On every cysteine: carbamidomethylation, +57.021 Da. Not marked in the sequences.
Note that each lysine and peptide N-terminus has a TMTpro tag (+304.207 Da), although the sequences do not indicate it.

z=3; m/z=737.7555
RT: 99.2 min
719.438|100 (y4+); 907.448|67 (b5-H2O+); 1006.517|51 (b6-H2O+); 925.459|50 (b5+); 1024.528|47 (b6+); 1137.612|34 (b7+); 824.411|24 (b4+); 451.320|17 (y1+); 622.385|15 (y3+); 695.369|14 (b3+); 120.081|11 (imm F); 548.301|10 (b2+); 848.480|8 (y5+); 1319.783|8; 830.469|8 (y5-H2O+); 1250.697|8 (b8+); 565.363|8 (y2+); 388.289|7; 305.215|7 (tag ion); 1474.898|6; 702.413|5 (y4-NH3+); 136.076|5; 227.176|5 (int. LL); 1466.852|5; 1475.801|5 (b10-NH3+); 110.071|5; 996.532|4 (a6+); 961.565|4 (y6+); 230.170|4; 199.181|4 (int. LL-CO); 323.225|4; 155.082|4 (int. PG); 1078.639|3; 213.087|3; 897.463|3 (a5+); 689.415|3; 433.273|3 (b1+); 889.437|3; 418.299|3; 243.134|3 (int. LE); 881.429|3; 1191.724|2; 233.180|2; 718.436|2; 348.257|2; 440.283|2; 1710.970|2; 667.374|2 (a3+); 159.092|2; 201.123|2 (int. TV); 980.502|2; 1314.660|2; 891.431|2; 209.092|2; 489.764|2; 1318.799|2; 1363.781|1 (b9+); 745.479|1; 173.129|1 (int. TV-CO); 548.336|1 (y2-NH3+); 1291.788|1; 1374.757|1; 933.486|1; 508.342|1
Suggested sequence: QDFETVLLLEPGNK (confidence 0.99)
Modified residues: only the fixed ones
Monoisotopic mass: 2210.2444 Da
Mass error: +0.1 ppm
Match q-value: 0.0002
Observed mass: 2210.245 Da
Order not fixed by the main ion series: none

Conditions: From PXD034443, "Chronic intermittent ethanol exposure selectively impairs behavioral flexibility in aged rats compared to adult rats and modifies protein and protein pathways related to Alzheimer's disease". Sample species: Rattus norvegicus. Experimental condition: material: hippocampus; time: young adult (8 weeks old at start); tmt mix: ethanol gavage and water gavage rats; fraction: 1. enzyme=trypsin. The instrument was Q Exactive HF.